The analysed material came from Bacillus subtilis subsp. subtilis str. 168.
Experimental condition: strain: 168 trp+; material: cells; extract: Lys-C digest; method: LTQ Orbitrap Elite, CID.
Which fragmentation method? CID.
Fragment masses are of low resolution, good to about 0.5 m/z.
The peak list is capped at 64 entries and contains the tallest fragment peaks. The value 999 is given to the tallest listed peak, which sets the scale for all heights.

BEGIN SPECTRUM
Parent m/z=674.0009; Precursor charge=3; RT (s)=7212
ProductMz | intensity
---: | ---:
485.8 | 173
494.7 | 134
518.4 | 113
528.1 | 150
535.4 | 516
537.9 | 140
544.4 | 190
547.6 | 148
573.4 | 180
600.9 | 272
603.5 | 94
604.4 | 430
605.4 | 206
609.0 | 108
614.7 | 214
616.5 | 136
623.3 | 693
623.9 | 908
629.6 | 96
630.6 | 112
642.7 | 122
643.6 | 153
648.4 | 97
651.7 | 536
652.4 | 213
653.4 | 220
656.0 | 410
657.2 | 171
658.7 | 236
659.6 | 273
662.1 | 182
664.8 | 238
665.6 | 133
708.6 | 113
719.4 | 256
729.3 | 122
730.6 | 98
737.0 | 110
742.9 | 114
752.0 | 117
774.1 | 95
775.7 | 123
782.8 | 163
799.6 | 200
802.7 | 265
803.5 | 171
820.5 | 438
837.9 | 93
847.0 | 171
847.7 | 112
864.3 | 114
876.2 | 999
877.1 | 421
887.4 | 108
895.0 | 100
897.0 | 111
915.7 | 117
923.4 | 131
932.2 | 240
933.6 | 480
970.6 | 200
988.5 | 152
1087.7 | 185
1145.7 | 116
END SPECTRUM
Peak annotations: [(518.4, "y4"), (605.4, "y5 +S"), (719.4, "y6 +N"), (820.5, "y7 +T"), (933.6, "y8 +L"), (782.8, "y14^2"), (988.5, "b9"), (494.7, "b9^2"), (1087.7, "b10 +V"), (544.4, "b10^2"), (600.9, "b11^2 +L"), (651.7, "b12^2 +T"), (708.6, "b13^2 +N"), (752.0, "b14^2 +S"), (535.4, "b10-H2O^2")]
Match: [+57.0215]-VGDQAPDFTVLTNSLEEK
ID confidence: low
Other candidates: nothing close